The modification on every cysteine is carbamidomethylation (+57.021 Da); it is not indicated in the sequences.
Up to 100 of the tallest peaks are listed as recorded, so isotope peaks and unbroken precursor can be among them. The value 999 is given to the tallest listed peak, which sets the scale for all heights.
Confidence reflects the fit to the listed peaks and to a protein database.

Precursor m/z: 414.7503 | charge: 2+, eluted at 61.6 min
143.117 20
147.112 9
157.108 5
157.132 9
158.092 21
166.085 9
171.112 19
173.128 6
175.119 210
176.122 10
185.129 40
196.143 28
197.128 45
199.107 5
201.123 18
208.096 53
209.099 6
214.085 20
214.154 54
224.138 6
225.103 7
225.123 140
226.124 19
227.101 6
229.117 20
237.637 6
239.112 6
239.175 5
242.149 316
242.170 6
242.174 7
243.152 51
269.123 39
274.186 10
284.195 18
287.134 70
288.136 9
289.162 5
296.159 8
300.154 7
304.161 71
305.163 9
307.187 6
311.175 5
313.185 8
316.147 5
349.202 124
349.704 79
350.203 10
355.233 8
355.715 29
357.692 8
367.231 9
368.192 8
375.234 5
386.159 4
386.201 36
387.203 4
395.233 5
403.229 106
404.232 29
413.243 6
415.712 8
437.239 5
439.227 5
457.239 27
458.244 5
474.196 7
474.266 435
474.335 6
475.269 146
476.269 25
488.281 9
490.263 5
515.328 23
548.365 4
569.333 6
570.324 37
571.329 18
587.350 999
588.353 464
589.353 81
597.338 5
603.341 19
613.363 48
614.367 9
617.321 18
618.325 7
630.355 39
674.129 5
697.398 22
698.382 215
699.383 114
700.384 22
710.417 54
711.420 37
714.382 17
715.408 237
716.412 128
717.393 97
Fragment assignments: 143.12 is internal-AV-CO; 157.11 is y1-H2O; 157.13 is internal-IA-CO; 158.09 is y1-NH3; 171.11 is internal-AV; 175.12 is y1; 176.12 is y1+i; 185.13 is internal-IA; 201.12 is internal-VE-CO; 214.15 is a2; 224.14 is b2-H2O; 225.12 is b2-NH3; 226.12 is b2-NH3+i; 229.12 is internal-VE; 237.64 is y4^2; 242.15 is b2; 243.15 is b2+i; 284.20 is internal-IAV; 287.13 is y2-NH3; 288.14 is y2-NH3+i; 300.15 is internal-AVE; 304.16 is y2; 305.16 is y2+i; 313.19 is internal-QIA; 349.20 is y6-H2O^2; 349.70 is y6-H2O^2+i; 350.20 is y6-H2O^2+2i; 355.23 is b3; 386.20 is y3-NH3; 387.20 is y3-NH3+i; 403.23 is y3; 404.23 is y3+i; 457.24 is y4-NH3; 458.24 is y4-NH3+i; 474.27 is y4; 475.27 is y4+i; 476.27 is y4+2i; 569.33 is y5-H2O; 570.32 is y5-NH3; 571.33 is y5-NH3+i; 587.35 is y5; 588.35 is y5+i; 589.35 is y5+2i; 697.40 is y6-H2O; 698.38 is y6-NH3; 699.38 is y6-NH3+i; 700.38 is y6-NH3+2i; 715.41 is y6; 716.41 is y6+i
Peptide: IQIAVER
Assignment confidence: high, 99%
Modified residues: none
Chemical formula: C36H65N11O11
Mass error: -0.5 ppm
From protein: Large ribosomal subunit protein bL9 (rplI, Q6MRP1)
Residues: 140-146
Protein's organism: Bdellovibrio bacteriovorus
Precursor neutral mass: 827.486 Da
Order not shown by the fragments: none

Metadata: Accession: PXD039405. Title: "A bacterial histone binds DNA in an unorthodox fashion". Proteolytic enzyme: trypsin. The fragments were produced by HCD.